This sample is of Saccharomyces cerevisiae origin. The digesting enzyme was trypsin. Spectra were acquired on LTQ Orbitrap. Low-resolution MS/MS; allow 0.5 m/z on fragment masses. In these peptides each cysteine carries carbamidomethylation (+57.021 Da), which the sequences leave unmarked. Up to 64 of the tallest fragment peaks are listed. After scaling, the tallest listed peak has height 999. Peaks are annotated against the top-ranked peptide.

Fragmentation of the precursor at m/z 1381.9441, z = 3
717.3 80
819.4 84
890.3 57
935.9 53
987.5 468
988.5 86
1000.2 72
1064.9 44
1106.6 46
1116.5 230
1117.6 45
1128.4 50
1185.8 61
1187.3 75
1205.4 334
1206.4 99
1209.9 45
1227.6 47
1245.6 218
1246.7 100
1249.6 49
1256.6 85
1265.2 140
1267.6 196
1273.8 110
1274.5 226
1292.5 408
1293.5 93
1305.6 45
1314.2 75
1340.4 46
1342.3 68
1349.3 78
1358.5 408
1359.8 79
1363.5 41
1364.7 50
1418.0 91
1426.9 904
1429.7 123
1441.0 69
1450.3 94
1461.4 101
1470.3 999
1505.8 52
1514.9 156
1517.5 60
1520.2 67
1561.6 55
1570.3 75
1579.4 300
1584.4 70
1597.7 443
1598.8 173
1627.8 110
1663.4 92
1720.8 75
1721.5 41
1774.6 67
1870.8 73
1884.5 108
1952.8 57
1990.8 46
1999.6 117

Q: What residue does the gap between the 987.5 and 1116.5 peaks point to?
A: The separation is 129.0, consistent with glutamate (E) at residue mass 129.0.

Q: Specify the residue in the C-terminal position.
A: Lysine (K).

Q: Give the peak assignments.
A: y(7) 819.4 | b(8) 890.3 | y(9) 987.5 | y(9) M+1 988.5 | y(19)++ 1000.2 | y(10) 1116.5 | y(10) M+1 1117.6 | y(22)++ 1185.8 | b(11)-H2O 1187.3 | b(11) 1205.4 | b(11) M+1 1206.4 | y(11)-H2O 1227.6 | y(11) 1245.6 | y(11) M+1 1246.7 | y(23)++ 1249.6 | b(23)-H2O++ 1265.2 | b(23)++ 1273.8 | b(12) 1292.5 | b(12) M+1 1293.5 | y(12) or b(25)++ 1358.5 | y(26)++ 1426.9 | y(13) 1429.7 | b(27)++ 1450.3 | y(27)-H2O++ 1461.4 | y(27)++ 1470.3 | b(28)-H2O++ 1505.8 | b(28)++ 1514.9 | b(14) 1517.5 | b(29)-H2O++ 1570.3 | b(29)++ 1579.4 | y(29)++ 1584.4 | y(15) 1597.7 | y(15) M+1 1598.8 | b(30)++ or y(30)++ 1627.8 | b(31)++ 1663.4 | y(32)++ 1720.8 | b(16) 1774.6 | b(35)++ 1884.5 | b(37)++ 1999.6

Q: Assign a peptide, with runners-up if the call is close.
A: DDEESKGESEVSPQEQNQEQGSEPAAIEEPASQNITEK (0.99)